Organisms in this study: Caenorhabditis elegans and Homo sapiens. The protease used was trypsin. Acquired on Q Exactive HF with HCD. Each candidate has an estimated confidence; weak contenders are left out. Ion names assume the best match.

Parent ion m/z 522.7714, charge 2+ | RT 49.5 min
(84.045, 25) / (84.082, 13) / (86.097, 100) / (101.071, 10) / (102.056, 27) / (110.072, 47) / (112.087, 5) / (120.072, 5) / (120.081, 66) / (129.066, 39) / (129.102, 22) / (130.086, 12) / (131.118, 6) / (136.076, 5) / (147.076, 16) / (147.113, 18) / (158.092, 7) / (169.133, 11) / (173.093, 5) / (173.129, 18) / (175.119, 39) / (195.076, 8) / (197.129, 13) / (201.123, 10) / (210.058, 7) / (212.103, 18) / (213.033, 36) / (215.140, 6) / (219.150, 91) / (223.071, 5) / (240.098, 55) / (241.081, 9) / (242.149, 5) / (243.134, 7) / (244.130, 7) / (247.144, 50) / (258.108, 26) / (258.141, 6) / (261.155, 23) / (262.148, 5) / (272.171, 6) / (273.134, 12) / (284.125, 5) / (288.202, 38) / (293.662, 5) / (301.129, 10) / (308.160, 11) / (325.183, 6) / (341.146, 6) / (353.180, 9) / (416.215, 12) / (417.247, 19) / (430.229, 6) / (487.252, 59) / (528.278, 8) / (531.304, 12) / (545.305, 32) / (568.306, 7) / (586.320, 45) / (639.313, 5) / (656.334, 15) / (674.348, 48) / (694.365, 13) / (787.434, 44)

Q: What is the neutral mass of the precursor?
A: 1043.528 Da; that is (m/z − 1.00728) times 2.

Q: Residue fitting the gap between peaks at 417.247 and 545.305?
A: The interval measures 128.058 and matches glutamine (Q), residue mass 128.059.

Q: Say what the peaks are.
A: [(175.119, "y_1 +R"), (288.202, "y_2 +L"), (417.247, "y_3 +E"), (545.305, "y_4 +Q"), (674.348, "y_5 +E"), (787.434, "y_6 +I"), (258.108, "b_2 +EQ"), (158.092, "y_1-NH3"), (528.278, "y_4-NH3"), (656.334, "y_5-H2O"), (240.098, "b_2-H2O"), (241.081, "b_2-NH3"), (353.180, "b_3-H2O"), (102.056, "a_1"), (84.045, "imm. E-H2O"), (86.097, "imm. L/I"), (101.071, "imm. Q"), (112.087, "imm. R-NH3")]

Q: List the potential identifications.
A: EQIEQELR (confidence 99%)

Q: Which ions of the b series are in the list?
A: b2.